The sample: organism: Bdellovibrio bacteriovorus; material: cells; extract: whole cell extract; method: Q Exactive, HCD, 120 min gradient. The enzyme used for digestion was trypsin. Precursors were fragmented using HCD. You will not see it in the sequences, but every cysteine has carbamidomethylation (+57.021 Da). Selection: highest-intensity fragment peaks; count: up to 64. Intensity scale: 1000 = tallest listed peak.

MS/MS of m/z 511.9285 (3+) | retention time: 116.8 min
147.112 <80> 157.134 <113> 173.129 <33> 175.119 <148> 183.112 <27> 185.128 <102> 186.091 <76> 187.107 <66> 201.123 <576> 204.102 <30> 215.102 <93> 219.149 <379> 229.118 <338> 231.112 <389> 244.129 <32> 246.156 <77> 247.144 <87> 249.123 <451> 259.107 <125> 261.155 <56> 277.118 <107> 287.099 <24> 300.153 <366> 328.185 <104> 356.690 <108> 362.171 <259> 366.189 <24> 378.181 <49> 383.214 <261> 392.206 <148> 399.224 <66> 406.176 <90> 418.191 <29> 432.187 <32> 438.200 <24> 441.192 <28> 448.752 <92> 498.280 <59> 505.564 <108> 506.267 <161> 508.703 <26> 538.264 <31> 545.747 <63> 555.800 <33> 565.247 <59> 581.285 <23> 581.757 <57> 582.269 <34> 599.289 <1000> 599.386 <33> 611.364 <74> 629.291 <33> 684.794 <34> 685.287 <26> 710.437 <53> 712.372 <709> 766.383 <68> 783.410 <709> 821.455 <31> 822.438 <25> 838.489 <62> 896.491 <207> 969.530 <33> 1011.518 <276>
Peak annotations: 175.119 (y1), 246.156 (y2), 383.214 (y3), 599.289 (y5), 300.153 (y5²⁺), 712.372 (y6), 356.690 (y6²⁺), 783.410 (y7), 392.206 (y7²⁺), 896.491 (y8), 448.752 (y8²⁺), 1011.518 (y9), 506.267 (y9²⁺), 555.800 (y10²⁺), 277.118 (b2), 366.189 (y3-NH3), 581.285 (y5-H2O), 582.269 (y5-NH3), 766.383 (y7-NH3), 259.107 (b2-H2O), 406.176 (b3-H2O), 249.123 (a2), 157.134 (internal LA-CO), 173.129 (internal LS-CO), 183.112 (internal LS-H2O), 185.128 (internal LA), 187.107 (internal VD-CO), 201.123 (internal LS), 215.102 (internal VD), 219.149 (internal FV-CO), 229.118 (internal DL), 247.144 (internal FV), 328.185 (internal VDL), 362.171 (internal FVD), 399.224 (internal VDLA)
Peptide matches:
1) EFFVDLALSEHAR, confident
Mods: none; Elemental formula: C70H104N18O21; Precursor error: +0.9 ppm; Explained intensity: 82%; Bond coverage: 10 of 12; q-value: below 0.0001; Measured neutral mass: 1532.764 Da